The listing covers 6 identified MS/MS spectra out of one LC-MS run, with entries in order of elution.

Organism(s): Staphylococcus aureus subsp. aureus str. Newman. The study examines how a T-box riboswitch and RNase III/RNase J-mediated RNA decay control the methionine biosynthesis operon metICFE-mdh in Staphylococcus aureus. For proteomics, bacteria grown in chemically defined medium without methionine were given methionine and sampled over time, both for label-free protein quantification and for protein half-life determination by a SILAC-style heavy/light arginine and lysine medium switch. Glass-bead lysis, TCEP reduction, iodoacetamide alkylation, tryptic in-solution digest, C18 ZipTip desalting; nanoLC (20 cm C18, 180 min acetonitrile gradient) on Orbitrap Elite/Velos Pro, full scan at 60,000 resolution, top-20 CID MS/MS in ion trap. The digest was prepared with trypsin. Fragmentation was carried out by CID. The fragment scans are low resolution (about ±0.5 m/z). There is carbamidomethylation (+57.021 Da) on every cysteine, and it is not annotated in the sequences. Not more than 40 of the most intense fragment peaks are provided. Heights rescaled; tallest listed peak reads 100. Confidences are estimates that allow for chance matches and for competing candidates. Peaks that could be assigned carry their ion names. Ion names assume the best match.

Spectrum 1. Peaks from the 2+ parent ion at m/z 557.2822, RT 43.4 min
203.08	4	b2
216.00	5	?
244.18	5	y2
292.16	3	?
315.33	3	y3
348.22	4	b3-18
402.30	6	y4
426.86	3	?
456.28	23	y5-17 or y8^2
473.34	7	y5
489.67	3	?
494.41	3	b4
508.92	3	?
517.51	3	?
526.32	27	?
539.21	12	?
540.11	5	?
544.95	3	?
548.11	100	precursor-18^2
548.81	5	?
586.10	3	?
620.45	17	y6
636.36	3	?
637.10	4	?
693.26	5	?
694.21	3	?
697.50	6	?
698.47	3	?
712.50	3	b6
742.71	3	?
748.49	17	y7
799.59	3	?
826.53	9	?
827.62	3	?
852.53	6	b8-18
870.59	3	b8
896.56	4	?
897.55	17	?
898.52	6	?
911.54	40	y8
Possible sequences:
- TTYQFASAPK (99%)

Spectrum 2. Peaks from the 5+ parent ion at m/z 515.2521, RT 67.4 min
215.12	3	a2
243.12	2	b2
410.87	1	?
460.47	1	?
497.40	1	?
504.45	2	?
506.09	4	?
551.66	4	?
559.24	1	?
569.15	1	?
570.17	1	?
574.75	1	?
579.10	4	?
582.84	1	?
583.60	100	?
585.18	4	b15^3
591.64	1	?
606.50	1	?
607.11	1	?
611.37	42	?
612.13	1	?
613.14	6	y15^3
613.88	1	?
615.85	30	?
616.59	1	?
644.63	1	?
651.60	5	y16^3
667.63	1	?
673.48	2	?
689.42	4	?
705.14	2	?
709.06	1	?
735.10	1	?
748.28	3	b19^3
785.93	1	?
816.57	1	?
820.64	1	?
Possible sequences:
- LEGAHLDYEKENSEHFNVEIAK (99%)

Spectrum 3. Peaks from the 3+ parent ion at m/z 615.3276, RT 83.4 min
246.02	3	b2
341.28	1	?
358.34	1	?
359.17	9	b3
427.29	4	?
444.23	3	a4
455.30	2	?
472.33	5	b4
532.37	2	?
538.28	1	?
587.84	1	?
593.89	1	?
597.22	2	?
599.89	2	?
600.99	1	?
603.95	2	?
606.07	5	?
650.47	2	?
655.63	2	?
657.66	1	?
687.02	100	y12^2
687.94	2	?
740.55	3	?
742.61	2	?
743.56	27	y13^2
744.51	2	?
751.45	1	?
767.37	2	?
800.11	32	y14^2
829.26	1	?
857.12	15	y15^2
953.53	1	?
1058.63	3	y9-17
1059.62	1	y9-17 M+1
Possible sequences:
- MNLIPTVIETTNRGER (90%)

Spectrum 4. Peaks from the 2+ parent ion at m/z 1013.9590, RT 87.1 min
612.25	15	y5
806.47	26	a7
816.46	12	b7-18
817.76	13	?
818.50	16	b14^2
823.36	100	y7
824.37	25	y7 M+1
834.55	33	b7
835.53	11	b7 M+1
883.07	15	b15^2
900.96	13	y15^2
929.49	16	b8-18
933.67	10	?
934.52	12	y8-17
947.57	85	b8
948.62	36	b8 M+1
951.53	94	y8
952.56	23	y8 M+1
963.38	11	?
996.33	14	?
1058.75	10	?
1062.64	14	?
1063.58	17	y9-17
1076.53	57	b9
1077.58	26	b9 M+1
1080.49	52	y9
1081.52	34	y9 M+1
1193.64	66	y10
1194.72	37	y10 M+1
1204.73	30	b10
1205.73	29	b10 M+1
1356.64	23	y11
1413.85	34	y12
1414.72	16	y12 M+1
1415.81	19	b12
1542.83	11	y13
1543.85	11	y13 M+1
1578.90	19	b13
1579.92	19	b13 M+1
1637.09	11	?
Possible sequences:
- LLEEEGYIEKPNYGEED (99%)

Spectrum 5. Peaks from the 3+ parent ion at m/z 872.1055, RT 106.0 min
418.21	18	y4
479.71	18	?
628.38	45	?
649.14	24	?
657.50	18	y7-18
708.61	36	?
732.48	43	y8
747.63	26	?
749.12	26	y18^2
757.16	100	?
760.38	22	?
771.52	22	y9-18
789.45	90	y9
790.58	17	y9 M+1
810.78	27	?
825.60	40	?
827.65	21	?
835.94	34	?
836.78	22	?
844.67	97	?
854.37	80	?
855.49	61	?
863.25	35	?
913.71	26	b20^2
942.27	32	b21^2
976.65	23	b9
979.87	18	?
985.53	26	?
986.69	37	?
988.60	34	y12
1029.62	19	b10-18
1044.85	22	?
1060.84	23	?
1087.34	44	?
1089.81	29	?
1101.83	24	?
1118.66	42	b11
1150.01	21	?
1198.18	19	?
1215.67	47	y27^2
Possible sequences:
- AIEEEFGVTAAAPVAVAGAAGGADAAAEK (90%)

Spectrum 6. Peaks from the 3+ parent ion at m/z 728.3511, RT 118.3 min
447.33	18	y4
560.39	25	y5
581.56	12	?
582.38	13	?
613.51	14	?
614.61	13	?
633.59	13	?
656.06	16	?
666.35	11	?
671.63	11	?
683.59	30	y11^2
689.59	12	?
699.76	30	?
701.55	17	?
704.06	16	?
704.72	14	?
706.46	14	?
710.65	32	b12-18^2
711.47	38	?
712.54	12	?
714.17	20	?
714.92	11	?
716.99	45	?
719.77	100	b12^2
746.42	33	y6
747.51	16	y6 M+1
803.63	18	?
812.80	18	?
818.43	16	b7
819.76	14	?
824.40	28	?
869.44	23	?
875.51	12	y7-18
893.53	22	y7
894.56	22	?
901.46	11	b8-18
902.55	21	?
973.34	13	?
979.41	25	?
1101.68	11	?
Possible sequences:
- VTFNDQLTQDQFWLNGEK (90%)